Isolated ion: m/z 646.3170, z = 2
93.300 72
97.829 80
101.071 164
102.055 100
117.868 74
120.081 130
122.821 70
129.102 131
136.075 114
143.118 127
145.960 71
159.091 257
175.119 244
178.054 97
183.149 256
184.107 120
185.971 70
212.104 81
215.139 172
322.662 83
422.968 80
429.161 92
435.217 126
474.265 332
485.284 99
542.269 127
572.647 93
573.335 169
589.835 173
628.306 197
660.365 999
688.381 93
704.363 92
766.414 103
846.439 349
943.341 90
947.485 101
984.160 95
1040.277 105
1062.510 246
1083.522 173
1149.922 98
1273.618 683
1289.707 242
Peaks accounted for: y1 +R (175.119); y4 +GLE (474.265); y5 +V (573.335); y6 +S (660.365); y7 +W (846.439); y8 +T (947.485); y9 +D (1062.510); b2-H2O (212.104); b4-NH3 (429.161); a1 (101.071); Imm-E (102.055); Imm-W (159.091)
Rank 1: QTDTWSVGLER
Match confidence: firm
PTMs: none; Chemical formula: C55H86N16O20; Calculated monoisotopic mass: 1290.6204 Da; Precursor mass error: -0.8 ppm; Intensity explained: 42%; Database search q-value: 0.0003; Source protein: Iron complex outermembrane recepter protein (SAMN05444388_104265, A0A1M5MQV2); Protein positions: 734-744

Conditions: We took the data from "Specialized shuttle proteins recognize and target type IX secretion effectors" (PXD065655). Sample: Flavobacterium johnsoniae. Cells cross-linked with DSSO, lysed in DDM, anti-GFP agarose pull-down, short SDS-PAGE stacking, in-gel trypsin digest; nanoLC C18 50 cm, Q Exactive Plus, data-dependent top-10 HCD, label-free quantification. The sample: strain: CJ1827 (streptomycin-resistant derivative of ATCC 17061); material: cell lysate; medium: Casitone Yeast Extract (CYE); extract: anti-GFP co-immunoprecipitation after DSSO cross-linking. The protein sample was treated with trypsin for digestion. The instrument in this experiment was Q Exactive Plus. Fragment peaks have been charge-reduced to 1+ wherever their charge could be determined.